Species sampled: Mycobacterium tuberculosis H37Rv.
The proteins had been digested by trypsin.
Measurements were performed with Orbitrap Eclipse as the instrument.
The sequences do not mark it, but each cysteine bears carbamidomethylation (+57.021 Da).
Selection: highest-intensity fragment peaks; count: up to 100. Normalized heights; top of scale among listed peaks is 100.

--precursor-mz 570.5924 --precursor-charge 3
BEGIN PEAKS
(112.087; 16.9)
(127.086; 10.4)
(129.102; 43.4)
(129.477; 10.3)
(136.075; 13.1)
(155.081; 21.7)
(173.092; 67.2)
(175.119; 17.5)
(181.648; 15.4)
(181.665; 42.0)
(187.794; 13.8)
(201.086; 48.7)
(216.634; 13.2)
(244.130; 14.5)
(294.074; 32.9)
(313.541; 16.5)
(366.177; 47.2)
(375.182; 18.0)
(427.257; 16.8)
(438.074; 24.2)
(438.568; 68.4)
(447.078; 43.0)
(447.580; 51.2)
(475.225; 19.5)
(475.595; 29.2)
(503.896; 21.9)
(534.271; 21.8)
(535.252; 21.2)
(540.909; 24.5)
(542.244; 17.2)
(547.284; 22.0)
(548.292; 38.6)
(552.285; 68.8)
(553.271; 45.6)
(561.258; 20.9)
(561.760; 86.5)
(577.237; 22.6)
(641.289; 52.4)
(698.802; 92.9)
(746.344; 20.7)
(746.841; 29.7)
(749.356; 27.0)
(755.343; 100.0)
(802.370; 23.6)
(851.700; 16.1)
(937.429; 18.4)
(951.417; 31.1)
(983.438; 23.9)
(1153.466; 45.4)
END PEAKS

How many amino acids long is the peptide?
Its length is 14 residues.

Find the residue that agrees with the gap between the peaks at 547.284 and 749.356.
The match is tryptophan (W) with oxidation: gap 202.072, residue mass 202.074.

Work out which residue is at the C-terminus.
Lysine (K).

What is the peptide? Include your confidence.
AEIDKSDSDW(ox)DREK (confidence 90%)

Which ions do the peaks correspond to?
112.087 [imm R-17], 129.102 [y1-18], 173.092 [a2], 201.086 [b2], 216.634 [y3^2+], 366.177 [y5-18^2+], 375.182 [y5^2+], 503.896 [y12^3+], 547.284 [y4], 577.237 [y9^2+], 641.289 [y10^2+], 698.802 [y11^2+], 746.344 [y12-18^2+], 746.841 [y12-17^2+], 749.356 [y5], 755.343 [y12^2+], 951.417 [y7], 1153.466 [y9]